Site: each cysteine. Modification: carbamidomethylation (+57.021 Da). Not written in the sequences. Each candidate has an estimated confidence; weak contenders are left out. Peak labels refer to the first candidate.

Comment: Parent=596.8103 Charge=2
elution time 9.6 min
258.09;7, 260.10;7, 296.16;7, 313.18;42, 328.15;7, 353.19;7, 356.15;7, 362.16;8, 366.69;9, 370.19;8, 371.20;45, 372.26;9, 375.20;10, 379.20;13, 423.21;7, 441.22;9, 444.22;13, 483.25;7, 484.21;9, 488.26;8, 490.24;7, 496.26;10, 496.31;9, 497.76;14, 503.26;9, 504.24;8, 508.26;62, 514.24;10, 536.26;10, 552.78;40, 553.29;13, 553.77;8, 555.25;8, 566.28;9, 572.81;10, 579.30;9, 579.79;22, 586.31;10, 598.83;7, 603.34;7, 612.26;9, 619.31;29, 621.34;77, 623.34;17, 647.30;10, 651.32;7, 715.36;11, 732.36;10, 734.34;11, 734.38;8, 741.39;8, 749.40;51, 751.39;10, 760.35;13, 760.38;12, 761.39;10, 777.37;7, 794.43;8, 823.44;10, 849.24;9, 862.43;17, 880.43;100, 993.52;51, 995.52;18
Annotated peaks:
  371.20 y3
  508.26 y4
  621.34 y5
  749.40 y6
  375.20 y6^2
  880.43 y7
  993.52 y8
  313.18 b3
  444.22 b4
  353.19 y3-H2O
  490.24 y4-H2O
  603.34 y5-H2O
  732.36 y6-NH3
  366.69 y6-NH3^2
  862.43 y7-H2O
  488.26 y8-H2O^2
  552.78 y9-NH3^2
  296.16 b3-NH3
  555.25 b5-NH3
  260.10 int MQ
  362.16 int HHS
  379.20 int QLH
What it could be:
#1 AQIMQLHHSK: near certain
Mass error: -10.2 ppm; Backbone bonds with an ion: 6 of 9; Observed mass: 1191.606 Da

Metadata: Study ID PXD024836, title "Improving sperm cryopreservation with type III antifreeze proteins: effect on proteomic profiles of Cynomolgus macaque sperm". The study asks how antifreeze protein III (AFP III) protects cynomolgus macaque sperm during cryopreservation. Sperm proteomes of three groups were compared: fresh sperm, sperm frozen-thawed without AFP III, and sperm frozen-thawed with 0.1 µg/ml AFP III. Experimental condition: organism: Macaca fascicularis; material: sperm. Digestion enzyme: trypsin. Recorded on timsTOF Pro.